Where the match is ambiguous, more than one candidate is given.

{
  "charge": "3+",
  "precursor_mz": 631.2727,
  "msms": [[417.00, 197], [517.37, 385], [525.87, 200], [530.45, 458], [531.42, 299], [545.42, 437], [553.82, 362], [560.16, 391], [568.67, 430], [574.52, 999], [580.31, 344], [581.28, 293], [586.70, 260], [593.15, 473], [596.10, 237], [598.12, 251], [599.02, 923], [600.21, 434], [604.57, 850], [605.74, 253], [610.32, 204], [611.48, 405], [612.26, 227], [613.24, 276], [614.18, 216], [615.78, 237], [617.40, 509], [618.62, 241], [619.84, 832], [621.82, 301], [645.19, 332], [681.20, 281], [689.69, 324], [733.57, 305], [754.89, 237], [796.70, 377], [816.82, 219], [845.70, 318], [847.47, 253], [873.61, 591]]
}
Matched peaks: 517.37: y4; 604.57: y5 +S; 733.57: y6 +E; 847.47: y7 +N; 689.69: y12(2+); 754.89: y13(2+) +M; 845.70: y14(2+) +T[Phospho]; 580.31: b10(2+); 645.19: b11(2+) +E; 816.82: b14(2+) +SQE; 873.61: b15(2+) +I; 530.45: b5-H3PO4; 610.32: b5-H2O; 596.10: b11-H3PO4(2+); 599.02: precursor-H3PO4(3+); 605.74: y5 isotope
Interpretation: SDT[Phospho]MIKDSSNESQEIK 55% / S[Phospho]DTMIKDSSNESQEIK 35% / SDTMIKDS[Phospho]SNESQEIK 5%
Localization is not certain.
Protein's organism: Arabidopsis thaliana
Precursor neutral mass: 1890.796 Da

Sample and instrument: Taxonomy: Arabidopsis thaliana. Experimental condition: strain: Columbia-0; genotype: wild type; time: 10 d growth, 5 min treatment; medium: modified Murashige and Skoog liquid medium with 1% sucrose; extract: soluble fraction, phosphopeptides enriched by TiO2; fraction: SCX fraction 8. Note that the instrument was LTQ Orbitrap. The fragment scans are low resolution (about ±0.5 m/z).